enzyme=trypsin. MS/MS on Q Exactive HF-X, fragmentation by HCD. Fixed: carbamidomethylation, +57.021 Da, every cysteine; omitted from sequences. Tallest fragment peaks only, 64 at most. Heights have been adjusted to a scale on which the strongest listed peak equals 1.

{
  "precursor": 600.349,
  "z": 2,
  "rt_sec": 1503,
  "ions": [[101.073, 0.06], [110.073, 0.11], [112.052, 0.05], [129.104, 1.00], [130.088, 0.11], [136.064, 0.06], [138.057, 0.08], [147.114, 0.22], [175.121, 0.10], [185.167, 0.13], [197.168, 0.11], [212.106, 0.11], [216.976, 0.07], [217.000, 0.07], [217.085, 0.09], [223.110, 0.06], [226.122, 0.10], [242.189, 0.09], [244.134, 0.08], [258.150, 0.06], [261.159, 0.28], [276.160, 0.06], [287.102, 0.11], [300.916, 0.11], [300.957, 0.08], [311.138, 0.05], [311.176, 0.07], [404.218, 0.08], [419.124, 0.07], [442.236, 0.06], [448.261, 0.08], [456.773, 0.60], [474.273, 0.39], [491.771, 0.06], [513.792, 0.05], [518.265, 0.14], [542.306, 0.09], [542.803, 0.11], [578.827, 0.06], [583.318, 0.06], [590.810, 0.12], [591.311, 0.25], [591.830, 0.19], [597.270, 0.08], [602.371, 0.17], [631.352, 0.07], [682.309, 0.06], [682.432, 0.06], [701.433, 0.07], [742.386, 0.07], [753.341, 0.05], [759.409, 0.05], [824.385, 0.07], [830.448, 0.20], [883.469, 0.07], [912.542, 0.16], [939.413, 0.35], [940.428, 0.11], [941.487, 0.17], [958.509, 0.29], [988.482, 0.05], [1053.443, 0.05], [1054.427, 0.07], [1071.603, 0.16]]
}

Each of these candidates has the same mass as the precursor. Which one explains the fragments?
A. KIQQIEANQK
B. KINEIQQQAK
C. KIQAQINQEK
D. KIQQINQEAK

Option C. Looking at matched b and y ions, we get 4 for A, 5 for B, 10 for C and 5 for D.

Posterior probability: 0.99
Ion assignments: 147.114 -> y1 | 276.160 -> y2 | 404.218 -> y3 | 518.265 -> y4 | 631.352 -> y5 | 759.409 -> y6 | 830.448 -> y7 | 958.509 -> y8 | 1071.603 -> y9 | 242.189 -> b2 | 682.432 -> b6 | 129.104 -> y1-H2O | 130.088 -> y1-NH3 | 258.150 -> y2-H2O | 742.386 -> y6-NH3 | 941.487 -> y8-NH3 | 591.830 -> parent-NH3^2 | 101.073 -> Imm-Q